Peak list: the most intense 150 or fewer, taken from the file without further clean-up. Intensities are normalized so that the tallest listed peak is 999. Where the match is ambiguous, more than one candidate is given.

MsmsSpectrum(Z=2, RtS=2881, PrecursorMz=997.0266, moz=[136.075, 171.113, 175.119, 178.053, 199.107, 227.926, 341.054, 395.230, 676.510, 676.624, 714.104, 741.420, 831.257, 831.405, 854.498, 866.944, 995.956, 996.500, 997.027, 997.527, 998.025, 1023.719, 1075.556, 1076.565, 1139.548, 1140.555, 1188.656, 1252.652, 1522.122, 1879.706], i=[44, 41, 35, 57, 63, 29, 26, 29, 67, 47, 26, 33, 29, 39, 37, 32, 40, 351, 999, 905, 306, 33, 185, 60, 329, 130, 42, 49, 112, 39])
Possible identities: {"TPTLNTLLPFTTTNVM(+15.99)GR": "60%"}
Measured neutral mass: 1992.039 Da
Assigned peaks: 175.119 [y(1)]; 1139.548 [y(10)]; 1252.652 [y(11)]; 199.107 [b(2)]; 741.420 [b(7)]; 854.498 [b(8)]; 1075.556 [y(10)-64]; 395.230 [b(4)-18]; 171.113 [a(2)]; 997.027 [precursor^2+]; 997.527 [precursor^2+ 13C]; 998.025 [precursor^2+ 13C2]; 1076.565 [y(10)-64 13C]; 1140.555 [y(10) 13C]

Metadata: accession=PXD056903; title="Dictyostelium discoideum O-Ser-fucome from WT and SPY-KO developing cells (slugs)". Source species: Dictyostelium discoideum. Recorded for this sample: strain: AX3; genotype: wild type; treatment: immunoprecipitation with anti-O-Ser-fucose antibody; extract: anti-FOS immunoprecipitate. Digestion was done with trypsin. Acquisition: HCD on Q Exactive Plus.